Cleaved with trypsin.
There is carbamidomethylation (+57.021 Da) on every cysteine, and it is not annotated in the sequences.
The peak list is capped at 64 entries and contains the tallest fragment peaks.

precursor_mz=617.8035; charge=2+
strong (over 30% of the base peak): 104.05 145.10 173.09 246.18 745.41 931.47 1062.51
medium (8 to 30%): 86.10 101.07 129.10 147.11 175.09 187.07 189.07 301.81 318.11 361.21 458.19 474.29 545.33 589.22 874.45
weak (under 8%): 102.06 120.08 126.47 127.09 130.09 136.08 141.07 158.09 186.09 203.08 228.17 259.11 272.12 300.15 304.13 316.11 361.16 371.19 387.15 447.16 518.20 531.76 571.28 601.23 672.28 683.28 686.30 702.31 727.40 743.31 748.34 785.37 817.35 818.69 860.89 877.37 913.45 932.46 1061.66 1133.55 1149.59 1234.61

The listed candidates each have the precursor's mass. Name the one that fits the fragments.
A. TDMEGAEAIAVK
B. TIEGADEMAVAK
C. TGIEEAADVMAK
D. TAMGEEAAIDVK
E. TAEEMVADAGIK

Answer: D
b and y ions matched to peaks: 3 for A, 2 for B, 2 for C, 14 for D and 5 for E.

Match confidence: 0.99
Assigned peaks: [(147.11, "y(1)"), (246.18, "y(2)"), (361.21, "y(3)"), (474.29, "y(4)"), (545.33, "y(5)"), (745.41, "y(7)"), (874.45, "y(8)"), (931.47, "y(9)"), (1062.51, "y(10)"), (531.76, "y(10)++"), (1133.55, "y(11)"), (173.09, "b(2)"), (304.13, "b(3)"), (361.16, "b(4)"), (129.10, "y(1)-H2O"), (130.09, "y(1)-NH3"), (228.17, "y(2)-H2O"), (727.40, "y(7)-H2O"), (913.45, "y(9)-H2O"), (601.23, "b(6)-H2O"), (743.31, "b(8)-H2O"), (145.10, "a(2)"), (175.09, "int AM-CO"), (187.07, "int GE"), (189.07, "int MG"), (203.08, "int AM"), (272.12, "int EAA"), (300.15, "int AID"), (316.11, "int GEE"), (318.11, "int MGE"), (371.19, "int AAID"), (387.15, "int GEEA"), (447.16, "int MGEE"), (86.10, "Imm-L/I"), (102.06, "Imm-E"), (104.05, "Imm-M")]